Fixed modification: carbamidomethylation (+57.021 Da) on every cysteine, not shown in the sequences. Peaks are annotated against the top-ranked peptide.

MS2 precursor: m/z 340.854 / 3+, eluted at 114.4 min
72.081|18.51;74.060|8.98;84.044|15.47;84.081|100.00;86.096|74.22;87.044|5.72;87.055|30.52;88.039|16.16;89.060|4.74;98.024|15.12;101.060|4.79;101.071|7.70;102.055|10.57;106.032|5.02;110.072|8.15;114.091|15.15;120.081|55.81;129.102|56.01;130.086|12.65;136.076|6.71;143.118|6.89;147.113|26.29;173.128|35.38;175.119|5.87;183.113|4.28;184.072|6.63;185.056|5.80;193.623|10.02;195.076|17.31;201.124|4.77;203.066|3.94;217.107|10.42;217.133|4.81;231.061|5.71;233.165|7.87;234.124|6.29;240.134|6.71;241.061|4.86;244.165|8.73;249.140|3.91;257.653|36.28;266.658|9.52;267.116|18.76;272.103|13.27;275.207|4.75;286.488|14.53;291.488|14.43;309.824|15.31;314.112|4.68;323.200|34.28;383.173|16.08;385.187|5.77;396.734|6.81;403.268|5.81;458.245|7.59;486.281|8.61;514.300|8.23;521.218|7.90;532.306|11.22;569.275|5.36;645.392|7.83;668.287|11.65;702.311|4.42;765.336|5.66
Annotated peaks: y1^2+ 74.060; E-H2O immonium 84.044; K-NH3 immonium 84.081; L/I immonium 86.096; a1 87.055; Q immonium 101.071; E immonium 102.055; F immonium 120.081; y1-H2O 129.102; y1-NH3 130.086; y1 147.113; y3-NH3^2+ 193.623; y4-H2O^2+ 257.653; y4^2+ 266.658; y2 275.207; y5^2+ 323.200; y6^2+ 396.734; y3 403.268; y4-H2O 514.300; y4 532.306; y5 645.392
Proposed peptide: NNFLEQKK (99%)
Theoretical neutral mass: 1019.5400 Da
Cleavages seen: 6 of 7
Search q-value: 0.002
Neutral mass: 1019.540 Da

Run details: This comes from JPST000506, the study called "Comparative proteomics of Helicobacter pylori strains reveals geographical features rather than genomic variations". Conditions of this sample: organism: Helicobacter pylori. The digesting enzyme was trypsin.